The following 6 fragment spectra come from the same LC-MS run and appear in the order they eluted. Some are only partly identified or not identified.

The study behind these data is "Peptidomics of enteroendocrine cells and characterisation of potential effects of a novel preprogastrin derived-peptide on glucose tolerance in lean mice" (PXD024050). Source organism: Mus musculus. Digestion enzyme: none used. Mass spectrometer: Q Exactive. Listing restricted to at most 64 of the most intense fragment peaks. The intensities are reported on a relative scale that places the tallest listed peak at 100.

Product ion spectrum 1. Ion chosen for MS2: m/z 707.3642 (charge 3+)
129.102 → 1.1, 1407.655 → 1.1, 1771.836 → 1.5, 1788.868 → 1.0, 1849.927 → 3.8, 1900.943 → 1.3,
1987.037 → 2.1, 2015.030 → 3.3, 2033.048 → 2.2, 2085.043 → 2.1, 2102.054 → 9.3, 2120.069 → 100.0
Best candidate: NRGASQAGMTGYGRPRQIIS
Confidence in the match: toss-up
Peak identities: 1407.655 b14; 1771.836 b17-NH3; 1788.868 b17; 1849.927 y18; 1987.037 a19; 2015.030 b19; 2120.069 precursor

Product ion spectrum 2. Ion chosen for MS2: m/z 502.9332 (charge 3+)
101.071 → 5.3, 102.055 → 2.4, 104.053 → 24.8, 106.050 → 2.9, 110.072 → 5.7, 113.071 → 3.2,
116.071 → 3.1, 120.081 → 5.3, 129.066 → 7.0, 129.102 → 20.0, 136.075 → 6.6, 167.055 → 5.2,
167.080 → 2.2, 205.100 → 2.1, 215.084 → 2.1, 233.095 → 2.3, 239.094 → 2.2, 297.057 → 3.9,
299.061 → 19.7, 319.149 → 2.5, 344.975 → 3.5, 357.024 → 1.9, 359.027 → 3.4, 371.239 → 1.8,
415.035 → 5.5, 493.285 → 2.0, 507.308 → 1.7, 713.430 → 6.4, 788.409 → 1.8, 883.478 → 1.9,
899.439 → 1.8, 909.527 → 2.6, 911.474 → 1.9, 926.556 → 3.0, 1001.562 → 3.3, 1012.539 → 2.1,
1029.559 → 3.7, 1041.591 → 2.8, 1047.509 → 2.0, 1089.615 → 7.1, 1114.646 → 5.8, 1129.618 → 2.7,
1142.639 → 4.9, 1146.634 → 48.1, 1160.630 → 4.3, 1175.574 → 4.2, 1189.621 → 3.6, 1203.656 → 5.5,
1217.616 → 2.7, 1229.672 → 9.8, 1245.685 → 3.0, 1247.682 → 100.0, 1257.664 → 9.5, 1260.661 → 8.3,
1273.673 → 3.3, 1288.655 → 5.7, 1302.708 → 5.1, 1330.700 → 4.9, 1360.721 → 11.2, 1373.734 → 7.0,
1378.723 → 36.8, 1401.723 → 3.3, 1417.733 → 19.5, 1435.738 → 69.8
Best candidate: AGMTGYGRPRQIIS
Confidence in the match: near certain
Modified residues: none
Calculated mass: 1505.7773 Da
From protein: Transgelin (Tagln, P37804)
Position in protein: 188-201
Taxon: Mus musculus
Peak identities: 101.071 a2; 104.053 imm M; 106.050 y1; 129.066 b2; 136.075 imm Y; 205.100 MT-CO internal; 215.084 MT-H2O internal; 233.095 MT internal; 713.430 y6; 909.527 y8-NH3; 926.556 y8; 1047.509 b10; 1089.615 y9; 1129.618 y10-NH3; 1146.634 y10; 1175.574 b11; 1229.672 y11-H2O; 1247.682 y11; 1260.661 a12; 1288.655 b12; 1360.721 y12-H2O; 1378.723 y12; 1401.723 b13; 1417.733 y13-H2O; 1435.738 y13

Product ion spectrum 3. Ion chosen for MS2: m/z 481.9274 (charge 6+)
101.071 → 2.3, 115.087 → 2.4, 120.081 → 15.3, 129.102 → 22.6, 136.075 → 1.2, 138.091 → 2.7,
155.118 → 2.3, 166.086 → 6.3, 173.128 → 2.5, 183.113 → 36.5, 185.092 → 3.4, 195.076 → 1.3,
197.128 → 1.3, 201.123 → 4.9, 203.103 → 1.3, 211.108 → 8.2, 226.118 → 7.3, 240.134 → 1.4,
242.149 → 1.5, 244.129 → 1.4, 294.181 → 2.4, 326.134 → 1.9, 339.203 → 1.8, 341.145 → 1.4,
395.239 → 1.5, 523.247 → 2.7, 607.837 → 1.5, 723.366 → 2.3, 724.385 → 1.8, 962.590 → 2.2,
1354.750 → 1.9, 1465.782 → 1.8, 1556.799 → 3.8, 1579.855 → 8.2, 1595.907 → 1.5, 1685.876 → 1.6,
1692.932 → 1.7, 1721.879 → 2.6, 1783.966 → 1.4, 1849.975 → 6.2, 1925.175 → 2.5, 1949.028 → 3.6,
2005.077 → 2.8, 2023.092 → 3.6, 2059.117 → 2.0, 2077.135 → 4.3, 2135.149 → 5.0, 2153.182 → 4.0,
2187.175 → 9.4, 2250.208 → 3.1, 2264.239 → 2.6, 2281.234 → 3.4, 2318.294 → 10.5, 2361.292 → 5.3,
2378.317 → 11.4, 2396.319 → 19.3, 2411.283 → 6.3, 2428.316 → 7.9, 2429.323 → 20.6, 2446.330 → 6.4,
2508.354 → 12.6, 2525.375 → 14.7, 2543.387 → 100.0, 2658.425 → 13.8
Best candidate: EVDPQIQKVKSQEREQIKSLNDKF
Confidence in the match: near certain
Modified residues: none
Calculated mass: 2885.5247 Da
From protein: Keratin, type II cytoskeletal 1 (Krt1, P04104)
Position in protein: 176-199
Taxon: Mus musculus
Peak identities: 101.071 imm Q; 120.081 imm F; 166.086 y1; 201.123 a2; 211.108 b2-H2O; 226.118 PQ internal; 242.149 QI internal; 244.129 DK internal; 294.181 y2; 326.134 b3-H2O; 339.203 PQI internal; 341.145 DPQ internal; 523.247 y4; 723.366 y6; 1721.879 y14; 1849.975 y15; 1949.028 y16; 2059.117 y17-H2O; 2077.135 y17; 2187.175 y18-H2O; 2318.294 y19; 2428.316 y20-H2O; 2429.323 y20-NH3; 2446.330 y20; 2525.375 y21-H2O; 2543.387 y21; 2658.425 y22

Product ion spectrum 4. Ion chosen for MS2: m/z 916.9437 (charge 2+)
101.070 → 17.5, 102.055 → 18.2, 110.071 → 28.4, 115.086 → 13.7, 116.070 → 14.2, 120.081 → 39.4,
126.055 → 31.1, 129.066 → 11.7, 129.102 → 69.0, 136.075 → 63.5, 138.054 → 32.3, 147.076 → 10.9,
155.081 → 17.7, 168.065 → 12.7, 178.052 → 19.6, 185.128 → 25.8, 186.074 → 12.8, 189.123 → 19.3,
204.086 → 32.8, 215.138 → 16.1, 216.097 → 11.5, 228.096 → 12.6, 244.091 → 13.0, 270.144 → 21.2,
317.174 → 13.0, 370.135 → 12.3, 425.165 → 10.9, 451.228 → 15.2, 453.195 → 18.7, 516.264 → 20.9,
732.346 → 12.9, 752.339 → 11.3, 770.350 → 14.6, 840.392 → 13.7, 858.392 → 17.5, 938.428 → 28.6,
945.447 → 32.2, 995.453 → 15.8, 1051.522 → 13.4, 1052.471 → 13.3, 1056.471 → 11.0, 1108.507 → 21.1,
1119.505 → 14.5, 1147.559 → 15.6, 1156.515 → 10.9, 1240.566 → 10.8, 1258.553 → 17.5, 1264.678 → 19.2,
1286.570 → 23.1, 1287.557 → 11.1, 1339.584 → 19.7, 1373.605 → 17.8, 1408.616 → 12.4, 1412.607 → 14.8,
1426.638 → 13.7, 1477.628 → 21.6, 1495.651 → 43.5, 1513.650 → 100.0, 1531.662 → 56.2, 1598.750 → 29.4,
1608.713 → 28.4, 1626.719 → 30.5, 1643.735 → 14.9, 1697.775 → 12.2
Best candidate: SSSGSYGGVRGGSFSGTLAV
Confidence in the match: very likely
Modified residues: none
Calculated mass: 1831.8701 Da
From protein: Keratin, type I cytoskeletal 19 (Krt19, P19001)
Position in protein: 55-74
Taxon: Mus musculus
Peak identities: 120.081 imm F; 136.075 imm Y; 147.076 a2; 189.123 y2; 244.091 b3-H2O; 858.392 b19^2+; 938.428 b10; 995.453 b11; 1052.471 b12; 1286.570 b14; 1373.605 b15; 1412.607 b16-H2O; 1513.650 b17-H2O; 1531.662 b17; 1697.775 b19-H2O

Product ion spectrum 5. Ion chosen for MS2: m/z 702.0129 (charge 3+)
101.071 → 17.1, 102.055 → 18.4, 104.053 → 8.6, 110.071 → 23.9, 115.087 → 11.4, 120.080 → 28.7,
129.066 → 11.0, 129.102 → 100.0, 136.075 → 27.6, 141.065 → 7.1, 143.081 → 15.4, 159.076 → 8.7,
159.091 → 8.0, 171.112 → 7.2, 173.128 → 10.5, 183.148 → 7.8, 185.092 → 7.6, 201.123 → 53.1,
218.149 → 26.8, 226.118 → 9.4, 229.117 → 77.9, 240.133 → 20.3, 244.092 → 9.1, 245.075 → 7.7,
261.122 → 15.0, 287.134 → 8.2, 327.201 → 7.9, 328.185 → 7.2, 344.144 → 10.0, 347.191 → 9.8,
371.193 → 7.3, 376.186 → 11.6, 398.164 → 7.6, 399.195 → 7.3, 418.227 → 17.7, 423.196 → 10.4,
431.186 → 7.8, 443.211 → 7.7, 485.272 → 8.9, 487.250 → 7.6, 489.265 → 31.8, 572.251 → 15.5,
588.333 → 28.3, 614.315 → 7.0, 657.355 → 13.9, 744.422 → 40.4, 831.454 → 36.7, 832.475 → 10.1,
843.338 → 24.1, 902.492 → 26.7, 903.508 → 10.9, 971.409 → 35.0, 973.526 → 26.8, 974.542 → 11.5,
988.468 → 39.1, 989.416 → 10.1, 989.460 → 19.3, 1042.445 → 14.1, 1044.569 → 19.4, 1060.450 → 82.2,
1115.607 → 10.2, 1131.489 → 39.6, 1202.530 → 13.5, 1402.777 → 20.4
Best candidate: VEVDEMGTQAAAASGVVAAEKA
Confidence in the match: near certain
Modified residues: none
Calculated mass: 2103.0154 Da
From protein: Serpin B12 (Serpinb12, Q9D7P9)
Position in protein: 368-389
Taxon: Mus musculus
Peak identities: 101.071 imm Q; 102.055 imm E; 104.053 imm M; 115.087 AA-CO internal; 141.065 GT-H2O internal; 143.081 AA internal; 159.076 GT internal; 171.112 VA internal; 201.123 a2; 218.149 y2; 229.117 b2; 245.075 DE internal; 287.134 GTQ internal; 327.201 GVVA internal; 328.185 b3; 344.144 EVD internal; 347.191 y3; 371.193 VAAE internal; 418.227 y4; 443.211 b4; 489.265 y5; 572.251 b5; 588.333 y6; 744.422 y8; 831.454 y9; 902.492 y10; 971.409 b9-H2O; 973.526 y11; 989.416 b9; 1042.445 b10-H2O; 1044.569 y12; 1060.450 b10; 1115.607 y13; 1131.489 b11; 1202.530 b12

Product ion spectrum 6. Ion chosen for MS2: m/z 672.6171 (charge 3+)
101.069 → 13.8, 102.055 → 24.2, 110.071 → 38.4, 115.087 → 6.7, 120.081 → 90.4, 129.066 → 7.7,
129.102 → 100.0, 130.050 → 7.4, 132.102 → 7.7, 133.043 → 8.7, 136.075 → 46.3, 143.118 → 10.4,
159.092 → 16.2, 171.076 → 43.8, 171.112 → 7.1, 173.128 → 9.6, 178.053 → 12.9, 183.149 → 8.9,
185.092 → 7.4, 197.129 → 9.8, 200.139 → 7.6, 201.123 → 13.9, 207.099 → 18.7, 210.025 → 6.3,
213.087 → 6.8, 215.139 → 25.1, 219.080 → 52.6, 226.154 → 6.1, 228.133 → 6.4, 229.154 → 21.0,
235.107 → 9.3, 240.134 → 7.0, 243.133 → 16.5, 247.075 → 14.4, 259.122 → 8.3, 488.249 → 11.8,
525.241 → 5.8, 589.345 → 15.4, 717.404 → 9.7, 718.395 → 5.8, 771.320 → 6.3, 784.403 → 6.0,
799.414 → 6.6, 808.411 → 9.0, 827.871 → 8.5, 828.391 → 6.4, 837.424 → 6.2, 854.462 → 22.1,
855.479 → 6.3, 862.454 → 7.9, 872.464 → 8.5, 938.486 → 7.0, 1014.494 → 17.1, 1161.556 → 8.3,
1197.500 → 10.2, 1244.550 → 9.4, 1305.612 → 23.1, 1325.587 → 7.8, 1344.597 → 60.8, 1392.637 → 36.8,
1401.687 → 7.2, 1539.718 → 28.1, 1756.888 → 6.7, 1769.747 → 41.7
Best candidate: DMDDFSGSFC[Carbamidomethyl]HQGRFPL
Confidence in the match: near certain
Modified residues: carbamidomethylation on C10
Calculated mass: 2014.8302 Da
From protein: Chitinase-like protein 4 (Chil4, Q91Z98)
Position in protein: 363-379
Taxon: Mus musculus
Peak identities: 110.071 imm H; 120.081 imm F; 132.102 y1; 133.043 imm C(cam); 219.080 a2; 229.154 y2; 247.075 b2; 589.345 y5; 717.404 y6; 827.871 y14^2+; 854.462 y7; 1014.494 y8; 1161.556 y9; 1305.612 y11; 1392.637 y12; 1539.718 y13